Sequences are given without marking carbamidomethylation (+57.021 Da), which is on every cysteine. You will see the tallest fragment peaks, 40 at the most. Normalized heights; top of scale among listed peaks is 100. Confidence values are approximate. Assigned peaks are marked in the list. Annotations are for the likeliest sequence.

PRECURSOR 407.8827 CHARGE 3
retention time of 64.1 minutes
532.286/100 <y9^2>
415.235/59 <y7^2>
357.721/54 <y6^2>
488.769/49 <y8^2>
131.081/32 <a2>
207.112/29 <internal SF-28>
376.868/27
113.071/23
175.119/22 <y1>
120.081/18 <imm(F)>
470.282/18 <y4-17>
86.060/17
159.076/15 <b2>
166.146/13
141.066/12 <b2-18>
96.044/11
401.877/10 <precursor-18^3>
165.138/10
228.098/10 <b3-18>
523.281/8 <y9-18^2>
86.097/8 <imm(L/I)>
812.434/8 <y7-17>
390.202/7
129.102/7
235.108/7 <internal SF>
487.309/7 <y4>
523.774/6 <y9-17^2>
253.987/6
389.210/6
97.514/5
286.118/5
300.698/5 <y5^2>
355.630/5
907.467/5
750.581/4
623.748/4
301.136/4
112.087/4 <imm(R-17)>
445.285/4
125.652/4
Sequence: GTSFDNLGVRR, firm
Modifications: none; Molecular formula: C51H84N18O17; Monoisotopic mass: 1220.6262 Da; Precursor error: +0.1 ppm; Intensity explained: 74%; Cleavages seen: 7 of 10; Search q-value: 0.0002; Observed mass: 1220.626 Da; Stretches of unproven order: G1-T2, G8-R10

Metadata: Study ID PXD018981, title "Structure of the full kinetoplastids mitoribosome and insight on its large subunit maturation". Species in the dataset: Leishmania tarentolae and Trypanosoma cruzi cruzi. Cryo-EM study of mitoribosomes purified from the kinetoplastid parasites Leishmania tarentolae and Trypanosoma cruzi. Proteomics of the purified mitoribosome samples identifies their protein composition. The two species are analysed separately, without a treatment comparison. Proteolysis was carried out with trypsin. Data acquired on Q Exactive.